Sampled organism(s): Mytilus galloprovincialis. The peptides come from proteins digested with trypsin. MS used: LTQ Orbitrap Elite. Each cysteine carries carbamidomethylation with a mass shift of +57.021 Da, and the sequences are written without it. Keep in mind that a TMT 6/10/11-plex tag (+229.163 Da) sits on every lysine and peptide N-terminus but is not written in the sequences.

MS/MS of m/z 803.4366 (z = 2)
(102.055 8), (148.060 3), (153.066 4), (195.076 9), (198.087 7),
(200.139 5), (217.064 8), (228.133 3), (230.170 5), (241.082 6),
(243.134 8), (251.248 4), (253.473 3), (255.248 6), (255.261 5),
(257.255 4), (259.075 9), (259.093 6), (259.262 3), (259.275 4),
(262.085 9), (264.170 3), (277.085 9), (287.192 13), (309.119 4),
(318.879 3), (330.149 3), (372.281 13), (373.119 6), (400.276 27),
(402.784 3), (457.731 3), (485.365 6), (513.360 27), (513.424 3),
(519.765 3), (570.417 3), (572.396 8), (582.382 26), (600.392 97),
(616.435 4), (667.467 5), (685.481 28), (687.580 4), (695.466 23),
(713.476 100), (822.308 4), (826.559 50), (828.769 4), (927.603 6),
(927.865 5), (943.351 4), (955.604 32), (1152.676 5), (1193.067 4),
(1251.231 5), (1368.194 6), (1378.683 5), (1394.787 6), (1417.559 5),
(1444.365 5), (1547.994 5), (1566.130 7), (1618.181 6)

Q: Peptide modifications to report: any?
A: Yes. Modification(s): oxidation on M8.

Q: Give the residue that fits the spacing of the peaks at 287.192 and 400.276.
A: It works out to 113.084, which fits leucine or isoleucine (L/I) (residue mass 113.084).

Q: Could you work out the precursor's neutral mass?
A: 1604.859 Da [(m/z − 1.00728) × 2].

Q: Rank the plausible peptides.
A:
1. GILSLLEM(ox)NLEE: 90%

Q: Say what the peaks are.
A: 148.06 y1, 287.19 b1, 400.28 b2, 513.36 b3, 600.39 b4, 713.48 b5, 826.56 b6, 955.60 b7, 259.09 y2-18, 582.38 b4-18, 695.47 b5-18, 1152.68 b9-64, 372.28 a2, 485.37 a3, 572.40 a4, 685.48 a5, 927.60 a7, 200.14 NL-28 internal, 228.13 NL internal, 243.13 LE internal, 259.08 EM(ox)-18 internal, 262.09 M(ox)N internal, 277.09 EM(ox) internal, 102.06 immonium E, 230.17 intact tag

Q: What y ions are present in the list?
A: y1.

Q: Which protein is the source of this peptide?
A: Vitellogenin (MGAL_10B083961, A0A8B6F3S5), residues 144 to 155.